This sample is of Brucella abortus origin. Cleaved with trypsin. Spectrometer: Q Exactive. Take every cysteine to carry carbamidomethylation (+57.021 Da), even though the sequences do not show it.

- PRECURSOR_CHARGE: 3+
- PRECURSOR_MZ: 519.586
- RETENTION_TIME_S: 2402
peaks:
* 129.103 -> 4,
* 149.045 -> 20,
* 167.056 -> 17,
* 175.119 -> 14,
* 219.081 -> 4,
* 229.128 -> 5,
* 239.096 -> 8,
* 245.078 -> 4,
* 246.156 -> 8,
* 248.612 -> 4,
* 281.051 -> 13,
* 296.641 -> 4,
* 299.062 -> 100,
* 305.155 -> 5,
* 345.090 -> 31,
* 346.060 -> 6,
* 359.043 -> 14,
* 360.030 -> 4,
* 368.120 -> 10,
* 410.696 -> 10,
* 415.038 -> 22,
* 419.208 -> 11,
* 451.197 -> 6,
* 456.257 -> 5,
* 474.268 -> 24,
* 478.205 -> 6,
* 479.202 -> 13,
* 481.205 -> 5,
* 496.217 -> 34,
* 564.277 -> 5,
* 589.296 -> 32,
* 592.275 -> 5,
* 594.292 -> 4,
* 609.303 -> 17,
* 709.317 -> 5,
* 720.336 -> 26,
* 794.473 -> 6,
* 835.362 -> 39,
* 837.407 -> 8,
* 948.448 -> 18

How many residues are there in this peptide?
Length: 13 residues.

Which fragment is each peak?
  835.362 y(7)+
  496.217 b(4)+
  589.296 y(5)+
  720.336 y(6)+
  474.268 y(4)+
  948.448 y(8)+
  609.303 b(5)+
  175.119 y(1)+
  419.208 b(7)++
  410.696 b(7)-NH3++
  368.120 internal DDH
  246.156 y(2)+
  837.407 b(7)+
  478.205 b(4)-H2O+
  592.275 b(5)-NH3+
  305.155 b(5)++
  481.205 internal DDHL
  456.257 y(4)-H2O+
  229.128 y(2)-NH3+
  248.612 b(4)++
  245.078 internal DE
  296.641 b(5)-NH3++

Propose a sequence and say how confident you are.
KDDHLLDMDEVAR, firm, 99%

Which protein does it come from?
Serine hydroxymethyltransferase (glyA, Q57DY5), residues 161 to 173.